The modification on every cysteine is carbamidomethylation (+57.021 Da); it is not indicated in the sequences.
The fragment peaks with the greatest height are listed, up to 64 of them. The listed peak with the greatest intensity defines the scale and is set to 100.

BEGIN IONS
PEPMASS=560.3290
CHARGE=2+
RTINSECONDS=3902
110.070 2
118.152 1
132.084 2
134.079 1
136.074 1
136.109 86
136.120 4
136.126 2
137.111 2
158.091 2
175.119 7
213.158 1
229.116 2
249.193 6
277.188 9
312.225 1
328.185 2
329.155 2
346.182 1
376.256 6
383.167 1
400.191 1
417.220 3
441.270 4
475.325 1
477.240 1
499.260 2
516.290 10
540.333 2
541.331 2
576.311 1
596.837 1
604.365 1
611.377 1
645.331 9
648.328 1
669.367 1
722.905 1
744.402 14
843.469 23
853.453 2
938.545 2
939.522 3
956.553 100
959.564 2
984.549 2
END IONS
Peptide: (me2+4)-MLVVEVANGR (confidence 90%)
Modified residues: a deuterated dimethyl label on the N-terminus
Formula: C48H82[2H]4N14O14S
Precursor mass error: +1.3 ppm
Share of listed intensity explained: 89%
Backbone bonds with an ion: 8 of 9
Neutral mass: 1118.643 Da
Order not shown by the fragments: N8-G9
Peak annotations:
  136.11 a1
  158.09 y1-NH3
  175.12 y1
  213.16 int(LV)
  229.12 int(VE)
  249.19 a2
  277.19 b2
  312.23 int(LVV)
  328.19 int(VVE)
  329.16 y3-NH3
  346.18 y3
  376.26 b3
  400.19 y4-NH3
  417.22 y4
  441.27 int(LVVE)
  475.33 b4
  499.26 y5-NH3
  516.29 y5
  604.37 b5
  645.33 y6
  744.40 y7
  843.47 y8
  938.55 y9-H2O
  939.52 y9-NH3
  956.55 y9

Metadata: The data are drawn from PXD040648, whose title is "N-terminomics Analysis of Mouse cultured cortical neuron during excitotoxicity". Species of origin: Mus musculus. Sample conditions: strain: C57BL/6; material: primary cortical neurons (embryonic, 7 days in vitro); medium: neurobasal medium with B27; extract: N-terminal peptide enrichment (TAILS); fraction: fraction 2. The protease used was trypsin. Note that the data were acquired on LTQ Orbitrap with HCD fragmentation.